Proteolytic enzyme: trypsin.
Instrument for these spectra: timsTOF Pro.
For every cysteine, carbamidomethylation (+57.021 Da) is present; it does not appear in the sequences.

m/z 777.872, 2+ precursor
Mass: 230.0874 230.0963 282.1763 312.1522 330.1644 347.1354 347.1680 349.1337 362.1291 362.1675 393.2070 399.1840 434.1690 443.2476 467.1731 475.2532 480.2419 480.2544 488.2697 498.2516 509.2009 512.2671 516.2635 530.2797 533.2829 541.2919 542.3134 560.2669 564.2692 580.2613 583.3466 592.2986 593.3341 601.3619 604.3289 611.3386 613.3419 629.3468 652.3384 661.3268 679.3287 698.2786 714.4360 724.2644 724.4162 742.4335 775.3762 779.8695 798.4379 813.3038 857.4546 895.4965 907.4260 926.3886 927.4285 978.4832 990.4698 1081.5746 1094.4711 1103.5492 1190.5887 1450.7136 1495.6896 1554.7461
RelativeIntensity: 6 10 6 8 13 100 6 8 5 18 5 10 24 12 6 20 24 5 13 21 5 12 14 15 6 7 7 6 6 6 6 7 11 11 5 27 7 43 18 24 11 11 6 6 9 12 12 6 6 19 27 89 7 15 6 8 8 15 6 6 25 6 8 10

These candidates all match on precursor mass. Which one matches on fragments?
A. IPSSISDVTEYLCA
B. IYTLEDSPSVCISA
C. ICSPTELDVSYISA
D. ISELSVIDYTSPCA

Pick D, ISELSVIDYTSPCA. Matching b and y ions: 0 for A, 0 for B, 0 for C and 11 for D.

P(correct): 0.99
Fragment annotation: 312.1522 [b3-H2O]; 330.1644 [b3]; 347.1354 [y3]; 434.1690 [y4]; 443.2476 [b4]; 467.1731 [internal-DYTS]; 512.2671 [b5-H2O]; 530.2797 [b5]; 611.3386 [b6-H2O]; 629.3468 [b6]; 698.2786 [y6]; 714.4360 [a7]; 724.4162 [b7-H2O]; 742.4335 [b7]; 813.3038 [y7]; 857.4546 [b8]; 926.3886 [y8]; 1094.4711 [y10-H2O]; 1103.5492 [b10-H2O]; 1190.5887 [b11-H2O]
Likely interfering peptide: DVFLWPAVQQQPK/2 at m/z 778.41, with 362.1675 [b3]; 475.2532 [b4]; 661.3268 [b5]; 798.4379 [y7]; 895.4965 [y8]; 1081.5746 [y9]